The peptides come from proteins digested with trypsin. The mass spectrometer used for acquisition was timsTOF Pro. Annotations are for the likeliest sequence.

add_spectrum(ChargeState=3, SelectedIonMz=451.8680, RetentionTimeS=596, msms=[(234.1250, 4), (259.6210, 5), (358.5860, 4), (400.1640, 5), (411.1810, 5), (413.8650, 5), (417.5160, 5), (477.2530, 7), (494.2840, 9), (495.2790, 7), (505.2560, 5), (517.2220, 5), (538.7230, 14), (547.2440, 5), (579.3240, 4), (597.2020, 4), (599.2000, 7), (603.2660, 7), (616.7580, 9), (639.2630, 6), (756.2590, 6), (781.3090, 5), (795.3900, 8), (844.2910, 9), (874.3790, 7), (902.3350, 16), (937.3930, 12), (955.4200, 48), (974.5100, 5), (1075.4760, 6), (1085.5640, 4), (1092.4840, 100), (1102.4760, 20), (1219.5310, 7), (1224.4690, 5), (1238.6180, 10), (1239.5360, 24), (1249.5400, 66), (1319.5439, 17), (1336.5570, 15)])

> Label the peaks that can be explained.
y3: 494.2840
y5: 795.3900
y6: 955.4200
y7: 1092.4840
y3-NH3: 477.2530
a2: 234.1250
internal-HC[Carbamidomethyl]WD: 599.2000

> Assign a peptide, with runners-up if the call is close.
NFHC[Carbamidomethyl]WDYRR (prob. 99%)

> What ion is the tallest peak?
m/z 1092.4840 represents y7, namely the last 7 residues (HCWDYRR), charge 1+.